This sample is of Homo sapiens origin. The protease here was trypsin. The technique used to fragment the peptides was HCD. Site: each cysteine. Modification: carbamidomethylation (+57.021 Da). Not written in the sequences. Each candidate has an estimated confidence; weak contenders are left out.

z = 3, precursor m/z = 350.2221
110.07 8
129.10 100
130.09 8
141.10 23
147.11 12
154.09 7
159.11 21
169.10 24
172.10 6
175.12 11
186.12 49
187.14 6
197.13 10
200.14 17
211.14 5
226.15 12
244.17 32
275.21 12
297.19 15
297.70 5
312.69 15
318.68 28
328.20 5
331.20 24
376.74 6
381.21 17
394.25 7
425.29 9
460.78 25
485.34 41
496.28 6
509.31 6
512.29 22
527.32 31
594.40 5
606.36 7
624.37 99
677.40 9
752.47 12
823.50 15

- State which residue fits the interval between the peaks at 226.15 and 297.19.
  A difference of 71.04 is observed; it matches alanine (A), residue mass 71.04.

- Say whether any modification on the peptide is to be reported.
  No.

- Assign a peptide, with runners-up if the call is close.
  KPAKPPVSPK
Match confidence: 99%

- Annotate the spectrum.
  147.11: y1+
244.17: y2+
331.20: y3+
527.32: y5+
624.37: y6+
312.69: y6++
752.47: y7+
376.74: y7++
823.50: y8+
460.78: y9++
226.15: b2+
297.19: b3+
425.29: b4+
129.10: y1-H2O+
130.09: y1-NH3+
509.31: y5-H2O+
606.36: y6-H2O+
394.25: b8-H2O++
141.10: int. PA-CO
169.10: int. PA
197.13: int. PV
200.14: int. AK
381.21: int. PPVS

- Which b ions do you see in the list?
  b2, b3 and b4.